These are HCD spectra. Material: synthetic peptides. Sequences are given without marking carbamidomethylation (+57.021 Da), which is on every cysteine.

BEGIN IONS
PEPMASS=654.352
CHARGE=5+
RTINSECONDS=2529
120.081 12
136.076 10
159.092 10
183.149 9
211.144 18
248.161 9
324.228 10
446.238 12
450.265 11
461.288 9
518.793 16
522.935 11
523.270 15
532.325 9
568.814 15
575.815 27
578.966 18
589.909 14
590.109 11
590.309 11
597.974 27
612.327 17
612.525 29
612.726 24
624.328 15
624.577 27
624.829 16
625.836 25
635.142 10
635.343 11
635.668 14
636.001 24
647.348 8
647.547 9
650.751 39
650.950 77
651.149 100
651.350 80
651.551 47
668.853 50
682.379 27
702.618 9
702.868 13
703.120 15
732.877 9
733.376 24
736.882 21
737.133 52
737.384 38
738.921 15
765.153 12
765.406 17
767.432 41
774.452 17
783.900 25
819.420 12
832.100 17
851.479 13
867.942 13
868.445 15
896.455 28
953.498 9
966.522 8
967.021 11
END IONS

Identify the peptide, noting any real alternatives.
PLLHALEPAGHNLLGPATEWNHGLPRGFPR - 99%

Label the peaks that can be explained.
120.081 immonium F; 159.092 immonium W; 183.149 a(2); 211.144 b(2); 324.228 b(3); 446.238 y(11)(3+); 450.265 y(8)(2+); 461.288 b(4); 518.793 y(9)(2+); 522.935 y(13)(3+); 523.270 y(13)(3+) iso1; 532.325 b(5); 568.814 b(11)(2+); 575.815 y(10)(2+); 578.966 y(15)(3+); 590.309 internal PAGHNL; 597.974 y(16)(3+); 612.327 y(28)(5+); 612.525 y(28)(5+) iso1; 612.726 y(28)(5+) iso2; 625.836 b(12)(2+); 635.668 y(17)(3+); 636.001 y(17)(3+) iso1; 650.751 parent-18(5+); 650.950 parent-17(5+); 651.149 parent-17(5+) iso1; 651.350 parent-17(5+) iso2; 651.551 parent-17(5+) iso3; 668.853 y(11)(2+); 682.379 b(13)(2+); 733.376 y(12)(2+); 738.921 b(14)(2+); 767.432 b(15)(2+); 774.452 b(7); 783.900 y(13)(2+); 819.420 y(14)(2+); 832.100 y(23)(3+); 851.479 b(17)(2+); 867.942 y(15)(2+); 868.445 y(15)(2+) iso1; 896.455 y(16)(2+); 966.522 b(19)(2+); 967.021 b(19)(2+) iso1